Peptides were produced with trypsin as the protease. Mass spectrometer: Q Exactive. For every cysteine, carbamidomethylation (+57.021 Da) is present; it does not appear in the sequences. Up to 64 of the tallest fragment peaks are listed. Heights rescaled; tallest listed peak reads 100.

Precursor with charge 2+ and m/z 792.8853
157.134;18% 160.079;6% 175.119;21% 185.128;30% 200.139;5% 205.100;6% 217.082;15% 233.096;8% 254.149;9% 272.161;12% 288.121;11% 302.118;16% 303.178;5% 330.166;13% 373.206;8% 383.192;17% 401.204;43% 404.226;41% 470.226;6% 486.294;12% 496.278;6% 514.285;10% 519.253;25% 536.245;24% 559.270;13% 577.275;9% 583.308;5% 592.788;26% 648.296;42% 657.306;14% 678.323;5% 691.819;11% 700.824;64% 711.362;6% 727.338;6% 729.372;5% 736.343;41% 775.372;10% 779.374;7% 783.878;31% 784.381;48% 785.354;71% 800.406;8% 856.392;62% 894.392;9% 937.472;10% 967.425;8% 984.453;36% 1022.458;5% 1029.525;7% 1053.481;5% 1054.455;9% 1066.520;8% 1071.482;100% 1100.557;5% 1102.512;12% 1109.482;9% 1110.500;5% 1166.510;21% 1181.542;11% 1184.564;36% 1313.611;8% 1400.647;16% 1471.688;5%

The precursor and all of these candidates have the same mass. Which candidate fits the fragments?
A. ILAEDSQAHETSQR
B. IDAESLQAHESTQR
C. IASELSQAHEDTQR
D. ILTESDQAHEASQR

C

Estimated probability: 99%
Fragment annotation:
* 175.119 = y1
* 303.178 = y2
* 404.226 = y3
* 519.253 = y4
* 648.296 = y5
* 785.354 = y6
* 856.392 = y7
* 984.453 = y8
* 1071.482 = y9
* 536.245 = y9++
* 1184.564 = y10
* 592.788 = y10++
* 1313.611 = y11
* 657.306 = y11++
* 1400.647 = y12
* 700.824 = y12++
* 1471.688 = y13
* 736.343 = y13++
* 185.128 = b2
* 272.161 = b3
* 401.204 = b4
* 514.285 = b5
* 729.372 = b7
* 937.472 = b9
* 1066.520 = b10
* 1181.542 = b11
* 967.425 = y8-NH3
* 1053.481 = y9-H2O
* 1054.455 = y9-NH3
* 691.819 = y12-H2O++
* 727.338 = y13-H2O++
* 254.149 = b3-H2O
* 383.192 = b4-H2O
* 496.278 = b5-H2O
* 583.308 = b6-H2O
* 711.362 = b7-H2O
* 157.134 = a2
* 373.206 = a4
* 486.294 = a5
* 783.878 = prec-H2O++
* 217.082 = internal-SE
* 288.121 = internal-ASE
* 330.166 = internal-SEL
* 784.381 = prec-H2O++ isotope
Probable co-eluting peptide: MTSVGSQDTTGPM(ox)TR, charge 2, m/z 792.85; its peaks: b2 233.096, y5 577.275, y6 678.323, y7 779.374, y8 894.392, y9 1022.458, y10 1109.482, y11 1166.510